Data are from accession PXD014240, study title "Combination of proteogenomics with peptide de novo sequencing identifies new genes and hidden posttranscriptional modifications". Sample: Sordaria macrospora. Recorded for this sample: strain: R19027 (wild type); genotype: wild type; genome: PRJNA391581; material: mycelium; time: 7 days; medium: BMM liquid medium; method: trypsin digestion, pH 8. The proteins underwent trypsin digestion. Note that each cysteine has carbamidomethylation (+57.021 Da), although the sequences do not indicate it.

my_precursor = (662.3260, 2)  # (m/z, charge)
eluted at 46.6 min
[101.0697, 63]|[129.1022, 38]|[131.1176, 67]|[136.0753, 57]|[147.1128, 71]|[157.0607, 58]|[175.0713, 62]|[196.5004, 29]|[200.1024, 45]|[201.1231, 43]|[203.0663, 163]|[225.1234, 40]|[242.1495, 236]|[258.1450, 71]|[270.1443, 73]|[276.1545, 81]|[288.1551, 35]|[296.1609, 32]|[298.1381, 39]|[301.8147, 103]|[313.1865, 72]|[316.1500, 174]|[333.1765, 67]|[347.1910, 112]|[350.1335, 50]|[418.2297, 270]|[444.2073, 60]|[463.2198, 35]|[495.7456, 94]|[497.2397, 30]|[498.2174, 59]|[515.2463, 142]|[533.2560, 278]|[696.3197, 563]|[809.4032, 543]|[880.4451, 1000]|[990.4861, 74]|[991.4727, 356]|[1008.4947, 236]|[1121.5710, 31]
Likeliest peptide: SDIQALYDAAEK
Estimated confidence: high
Alternative assignments: none
Modified residues: none
Chemical formula: C57H90N14O22
Precursor mass error: +1.5 ppm
From protein: Glycoside hydrolase family 2 protein (SMACR_00262, A0A8S9A1G0)
Organism: Sordaria macrospora
Observed mass: 1322.637 Da
Stretches of unproven order: S1-D2
Interpreted peaks:
y8	880.4451
y6	696.3197
y7	809.4032
y9-NH3	991.4727
y5	533.2560
y4	418.2297
internal IQ	242.1495
y9	1008.4947
b3	316.1500
b2	203.0663
b5	515.2463
y3	347.1910
y9-H2O++	495.7456
y2	276.1545
y9-H2O	990.4861
internal IQA	313.1865
y2-H2O	258.1450
y1	147.1128
Q immonium	101.0697
a2	175.0713
b4	444.2073
b5-NH3	498.2174
Y immonium	136.0753
internal YDA	350.1335
internal QA	200.1024
b3-H2O	298.1381
y1-H2O	129.1022
a3	288.1551
internal ALYD	463.2198
b5-H2O	497.2397